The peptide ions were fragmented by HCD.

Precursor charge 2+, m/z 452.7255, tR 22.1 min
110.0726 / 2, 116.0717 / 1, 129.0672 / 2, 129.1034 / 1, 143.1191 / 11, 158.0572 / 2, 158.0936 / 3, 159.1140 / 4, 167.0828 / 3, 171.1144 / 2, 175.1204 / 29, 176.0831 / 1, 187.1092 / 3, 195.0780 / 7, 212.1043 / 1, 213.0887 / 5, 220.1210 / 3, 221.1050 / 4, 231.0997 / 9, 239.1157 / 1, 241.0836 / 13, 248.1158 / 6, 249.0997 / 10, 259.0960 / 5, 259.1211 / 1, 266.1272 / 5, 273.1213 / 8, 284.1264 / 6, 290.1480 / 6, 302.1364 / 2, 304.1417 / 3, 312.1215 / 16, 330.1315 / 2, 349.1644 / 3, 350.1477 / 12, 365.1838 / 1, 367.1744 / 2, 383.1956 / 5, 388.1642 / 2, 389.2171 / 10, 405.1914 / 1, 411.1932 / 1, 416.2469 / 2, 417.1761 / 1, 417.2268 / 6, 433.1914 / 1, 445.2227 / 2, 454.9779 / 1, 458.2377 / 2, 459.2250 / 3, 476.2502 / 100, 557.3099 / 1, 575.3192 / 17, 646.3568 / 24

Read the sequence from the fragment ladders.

Neutral precursor mass: 903.436 Da, from m/z 452.7255 at charge 2+.

Series: y; read from: C-terminus; start: water plus a proton (19.018):
y1 175.1204: +156.1026 = R
y2 290.1480: +115.0276 = D
y3 389.2171: +99.0691 = V
y4 476.2502: +87.0331 = S
y5 575.3192: +99.0690 = V
y6 646.3568: +71.0376 = A
Beyond the last y ion, up to the whole peptide (MH+): 258.09 = perhaps E + E

For the b series, read from the N-terminus and start from a proton (1.007):
b2 259.0960: +258.0887 = perhaps E + E
b3 330.1315: +71.0355 = A

Partial sequence: <gap 258.0887>AVSVDR.

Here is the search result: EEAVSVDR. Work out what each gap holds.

258.0887: EE, 258.085 by calculation
Peptide mass: 903.430 Da (calculated).

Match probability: 0.99
Fragment annotation: 175.1204 y1+, 290.1480 y2+, 389.2171 y3+, 476.2502 y4+, 575.3192 y5+, 646.3568 y6+, 259.0960 b2+, 330.1315 b3+, 158.0936 y1-NH3+, 273.1213 y2-NH3+, 458.2377 y4-H2O+, 459.2250 y4-NH3+, 557.3099 y5-H2O+, 241.0836 b2-H2O+, 312.1215 b3-H2O+, 411.1932 b4-H2O+, 231.0997 a2+, 302.1364 a3+, 143.1191 int AV-CO, 159.1140 int VS-CO, 171.1144 int AV, 187.1092 int VS